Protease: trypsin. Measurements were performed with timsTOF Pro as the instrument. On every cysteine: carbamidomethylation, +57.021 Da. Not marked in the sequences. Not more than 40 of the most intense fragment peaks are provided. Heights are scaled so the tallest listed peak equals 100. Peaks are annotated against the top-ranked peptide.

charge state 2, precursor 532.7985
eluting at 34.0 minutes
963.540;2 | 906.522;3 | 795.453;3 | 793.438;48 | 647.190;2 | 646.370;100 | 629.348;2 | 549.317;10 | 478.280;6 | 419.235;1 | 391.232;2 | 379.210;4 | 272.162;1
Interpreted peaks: 419.235 b3+ +VYR, 646.370 b5+ +RA, 629.348 b5-NH3+
Proposed peptide: VYRRAGSQK
Certainty: 70%
Close rivals: something else (30%)
Observed mass: 1063.582 Da